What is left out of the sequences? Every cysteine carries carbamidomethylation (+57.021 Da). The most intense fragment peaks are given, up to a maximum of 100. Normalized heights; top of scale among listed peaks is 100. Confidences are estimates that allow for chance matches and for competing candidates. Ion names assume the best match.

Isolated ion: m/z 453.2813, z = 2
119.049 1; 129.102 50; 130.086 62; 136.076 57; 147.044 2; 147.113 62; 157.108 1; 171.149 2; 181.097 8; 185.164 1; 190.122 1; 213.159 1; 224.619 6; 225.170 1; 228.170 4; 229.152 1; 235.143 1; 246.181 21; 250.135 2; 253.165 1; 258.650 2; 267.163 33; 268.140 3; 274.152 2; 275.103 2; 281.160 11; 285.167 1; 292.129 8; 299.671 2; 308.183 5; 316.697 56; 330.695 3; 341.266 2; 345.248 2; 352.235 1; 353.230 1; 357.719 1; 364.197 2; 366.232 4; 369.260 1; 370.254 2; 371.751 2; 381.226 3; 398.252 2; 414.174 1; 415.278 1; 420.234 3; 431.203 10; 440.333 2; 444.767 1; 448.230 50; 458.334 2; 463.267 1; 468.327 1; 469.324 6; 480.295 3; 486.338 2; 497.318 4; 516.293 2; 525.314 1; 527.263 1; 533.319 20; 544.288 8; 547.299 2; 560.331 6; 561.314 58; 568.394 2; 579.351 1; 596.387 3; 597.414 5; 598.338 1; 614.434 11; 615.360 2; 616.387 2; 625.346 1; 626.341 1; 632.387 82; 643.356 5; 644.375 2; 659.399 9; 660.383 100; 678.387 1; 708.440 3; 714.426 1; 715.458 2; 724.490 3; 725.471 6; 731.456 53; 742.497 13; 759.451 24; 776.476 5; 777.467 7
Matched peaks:
| m/z | ion |
|---|---|
| 147.11 | y1 +K |
| 246.18 | y2 +V |
| 345.25 | y3 +V |
| 458.33 | y4 +L |
| 614.43 | y5 +R |
| 742.50 | y6 +Q |
| 371.75 | y6^2 |
| 292.13 | b2 +YQ |
| 448.23 | b3 +R |
| 561.31 | b4 +L |
| 281.16 | b4^2 |
| 660.38 | b5 +V |
| 330.70 | b5^2 |
| 759.45 | b6 +V |
| 129.10 | y1-H2O |
| 130.09 | y1-NH3 |
| 228.17 | y2-H2O |
| 229.15 | y2-NH3 |
| 597.41 | y5-NH3 |
| 725.47 | y6-NH3 |
| 275.10 | b2-NH3 |
| 431.20 | b3-NH3 |
| 544.29 | b4-NH3 |
| 643.36 | b5-NH3 |
| 420.23 | a3 |
| 533.32 | a4 |
| 632.39 | a5 |
| 731.46 | a6 |
| 444.77 | prec-NH3^2 |
| 185.16 | internal LV-CO |
| 213.16 | internal LV |
| 285.17 | internal QR |
| 369.26 | internal RLV |
| 398.25 | internal QRL |
| 468.33 | internal RLVV |
| 497.32 | internal QRLV |
| 136.08 | imm. Y |
Plausible peptides:
- YQRLVVK | 99%
Mods: none; Formula: C42H72N12O10; Calculated monoisotopic mass: 904.5494 Da; Explained intensity: 77%

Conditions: Precursor fragmentation: HCD. These are synthetic peptides, not a digest.